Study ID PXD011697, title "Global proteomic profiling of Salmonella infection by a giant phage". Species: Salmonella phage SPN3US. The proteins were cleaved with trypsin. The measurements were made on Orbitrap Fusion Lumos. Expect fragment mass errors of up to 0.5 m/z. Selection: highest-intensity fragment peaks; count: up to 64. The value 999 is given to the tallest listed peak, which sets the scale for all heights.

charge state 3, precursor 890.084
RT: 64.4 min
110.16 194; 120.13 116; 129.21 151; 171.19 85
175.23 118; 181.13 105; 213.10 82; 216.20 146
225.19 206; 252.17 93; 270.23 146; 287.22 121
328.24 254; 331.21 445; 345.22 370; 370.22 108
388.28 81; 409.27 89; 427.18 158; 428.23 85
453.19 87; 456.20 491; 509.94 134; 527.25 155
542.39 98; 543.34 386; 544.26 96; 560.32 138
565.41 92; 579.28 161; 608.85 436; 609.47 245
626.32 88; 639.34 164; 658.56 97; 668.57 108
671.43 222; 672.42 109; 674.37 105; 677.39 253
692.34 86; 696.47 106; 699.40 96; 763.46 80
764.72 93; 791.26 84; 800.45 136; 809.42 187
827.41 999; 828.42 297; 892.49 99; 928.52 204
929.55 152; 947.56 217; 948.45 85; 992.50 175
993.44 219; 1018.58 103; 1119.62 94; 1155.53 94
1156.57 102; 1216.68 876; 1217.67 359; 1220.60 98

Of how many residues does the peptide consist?
25 residues long.

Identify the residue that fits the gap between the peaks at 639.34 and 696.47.
For a gap of 57.13, the match is glycine (G), with residue mass 57.02.

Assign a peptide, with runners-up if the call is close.
HSTTPDGMPDDQAVPTAFEKPDVGR
Confidence: 99%

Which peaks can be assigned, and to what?
110.16 H immonium, 120.13 F immonium, 175.23 y1, 225.19 b2, 331.21 y3, 409.27 b4-H2O, 427.18 b4, 509.94 y9²⁺, 543.34 y5, 544.26 y5+i, 560.32 y10²⁺, 608.85 y11²⁺, 639.34 b6, 658.56 y12²⁺ or y18³⁺, 671.43 y6, 672.42 y6+i, 677.39 b13²⁺ or y19³⁺, 696.47 b7, 800.45 y7, 809.42 b8-H2O, 827.41 b8, 828.42 b8+i, 947.56 y8, 948.45 y8+i, 1018.58 y9, 1119.62 y10, 1216.68 y11, 1217.67 y11+i

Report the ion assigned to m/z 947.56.
m/z 947.56 is assigned as y8, that is, the last 8 residues (FEKPDVGR), charge 1+.

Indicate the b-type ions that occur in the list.
b2, b4, b6, b7 and b8.

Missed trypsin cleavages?
No site was missed.

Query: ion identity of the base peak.
m/z 827.41 represents b8, namely the first 8 residues (HSTTPDGM), charge 1+.